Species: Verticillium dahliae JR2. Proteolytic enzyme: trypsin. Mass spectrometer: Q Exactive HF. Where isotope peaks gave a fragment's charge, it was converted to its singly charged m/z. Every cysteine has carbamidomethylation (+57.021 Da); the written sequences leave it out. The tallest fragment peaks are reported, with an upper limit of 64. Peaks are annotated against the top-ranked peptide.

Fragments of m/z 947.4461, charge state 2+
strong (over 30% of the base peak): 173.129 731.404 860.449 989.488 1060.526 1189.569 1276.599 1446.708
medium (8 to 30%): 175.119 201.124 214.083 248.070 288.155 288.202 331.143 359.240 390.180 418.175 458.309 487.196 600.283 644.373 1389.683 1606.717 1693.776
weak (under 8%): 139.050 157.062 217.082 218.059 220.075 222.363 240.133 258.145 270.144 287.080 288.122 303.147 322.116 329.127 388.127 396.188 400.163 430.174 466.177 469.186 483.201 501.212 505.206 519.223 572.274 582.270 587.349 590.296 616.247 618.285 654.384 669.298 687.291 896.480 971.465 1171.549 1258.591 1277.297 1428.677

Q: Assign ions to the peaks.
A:
- a2+, 173.129
- y1+, 175.119
- b2+, 201.124
- int(SE), 217.082
- int(CG), 218.059
- int(SC-CO), 220.075
- int(GLS-H2O), 240.133
- int(SC), 248.070
- int(GLS), 258.145
- b3-H2O+, 270.144
- int(SEA), 288.122
- b3+, 288.155
- y2+, 288.202
- int(CGL), 331.143
- y3+, 359.240
- int(SCGL), 418.175
- b4-H2O+, 430.174
- y4+, 458.309
- b5-H2O+, 487.196
- b5+, 505.206
- y5+, 587.349
- a6+, 590.296
- b6-H2O+, 600.283
- b6+, 618.285
- y6+, 644.373
- y7+, 731.404
- y8+, 860.449
- y9+, 989.488
- y10+, 1060.526
- y11-H2O+, 1171.549
- y11+, 1189.569
- y12-H2O+, 1258.591
- y12+, 1276.599
- y13+, 1389.683
- y14+, 1446.708
- y16+, 1693.776

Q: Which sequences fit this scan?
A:
- TVSCGLSEAEESGEVALR: 99%

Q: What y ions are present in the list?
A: y1, y2, y3, y4, y5, y6, y7, y8, y9, y10, y11, y12, y13, y14 and y16.

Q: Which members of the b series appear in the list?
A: b2, b3, b5 and b6.

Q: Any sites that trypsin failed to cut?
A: No, none.

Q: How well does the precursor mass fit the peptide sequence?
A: The calculated m/z equals 947.4466; accordingly, the error equals -0.5 ppm.